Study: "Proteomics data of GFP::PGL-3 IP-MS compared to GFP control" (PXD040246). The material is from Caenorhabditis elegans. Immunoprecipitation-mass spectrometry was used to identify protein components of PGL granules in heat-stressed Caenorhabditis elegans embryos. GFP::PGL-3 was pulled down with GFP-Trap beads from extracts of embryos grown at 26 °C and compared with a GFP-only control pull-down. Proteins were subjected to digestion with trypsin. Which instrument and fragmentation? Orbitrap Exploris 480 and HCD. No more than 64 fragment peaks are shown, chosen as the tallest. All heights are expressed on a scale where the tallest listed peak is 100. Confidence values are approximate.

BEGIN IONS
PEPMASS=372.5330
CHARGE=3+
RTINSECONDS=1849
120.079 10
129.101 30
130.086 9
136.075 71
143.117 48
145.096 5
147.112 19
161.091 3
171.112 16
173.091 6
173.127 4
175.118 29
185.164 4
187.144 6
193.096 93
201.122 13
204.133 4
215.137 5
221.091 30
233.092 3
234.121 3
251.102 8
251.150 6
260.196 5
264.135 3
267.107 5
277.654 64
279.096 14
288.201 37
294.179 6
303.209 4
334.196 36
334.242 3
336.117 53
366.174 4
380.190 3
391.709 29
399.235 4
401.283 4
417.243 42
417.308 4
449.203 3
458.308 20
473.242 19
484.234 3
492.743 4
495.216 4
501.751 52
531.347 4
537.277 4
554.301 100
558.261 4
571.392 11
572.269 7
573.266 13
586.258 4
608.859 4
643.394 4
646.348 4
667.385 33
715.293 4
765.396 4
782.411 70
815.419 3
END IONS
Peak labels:
y1	175.118
y2	288.201
y3	417.243
y4	554.301
y4²⁺	277.654
y5	667.385
y5²⁺	334.196
y6	782.411
y6²⁺	391.709
y7²⁺	473.242
y8²⁺	501.751
b2	171.112
b4	449.203
y3-H2O	399.235
y4-NH3	537.277
y8-H2O²⁺	492.743
a2	143.117
int(GY-CO)	193.096
int(GY)	221.091
int(YD-CO)	251.102
int(IH)	251.150
int(HE)	267.107
int(YD)	279.096
int(GYD)	336.117
int(DIH)	366.174
int(IHE)	380.190
int(DIHE)	495.216
imm Y	136.075
Match: LGYDIHELR
Confidence: very strong
PTMs: none
Elemental formula: C50H78N14O15
Error: +0.1 ppm
Intensity explained: 78%
Bonds covered: 8 of 8
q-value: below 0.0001
Precursor neutral mass: 1114.577 Da
Order not fixed by the main ion series: none